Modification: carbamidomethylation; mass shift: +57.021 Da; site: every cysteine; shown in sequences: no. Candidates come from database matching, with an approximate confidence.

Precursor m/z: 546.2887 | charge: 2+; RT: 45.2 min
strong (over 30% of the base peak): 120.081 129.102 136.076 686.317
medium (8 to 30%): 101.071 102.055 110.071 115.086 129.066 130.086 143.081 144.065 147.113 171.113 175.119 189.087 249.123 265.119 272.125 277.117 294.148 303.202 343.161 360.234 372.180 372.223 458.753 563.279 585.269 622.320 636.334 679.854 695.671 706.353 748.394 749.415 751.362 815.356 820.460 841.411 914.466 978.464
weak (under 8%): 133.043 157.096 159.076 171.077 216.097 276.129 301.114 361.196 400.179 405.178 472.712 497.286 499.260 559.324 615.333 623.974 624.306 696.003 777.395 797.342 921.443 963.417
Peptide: AAEAIYTPAGK
Confidence in the match: 99%
PTMs: none; Monoisotopic mass: 1090.5659 Da; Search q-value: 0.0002; From protein: LL-diaminopimelate aminotransferase (dapL, A0A139LB17); Location: 301-311; Measured neutral mass: 1090.563 Da; Stretches of unproven order: Y6-T7, P8-G10
Interpreted peaks:
- 147.113: y1
- 372.223: y4
- 636.334: y6
- 749.415: y7
- 820.460: y8
- 143.081: b2
- 272.125: b3
- 343.161: b4
- 129.102: y1-H2O
- 130.086: y1-NH3
- 115.086: a2
- 102.055: Imm-E
- 136.076: Imm-Y
Further peaks fit a co-eluting peptide: GAFETYQM[+15.9949]K/2 at m/z 545.75, with b2 129.066, y2 294.148, b4 405.178, y4 585.269, y5 686.317, b7 797.342, y6 815.356

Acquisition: Protease: trypsin. MS2 spectra: HCD, acquired on Orbitrap Exploris 480.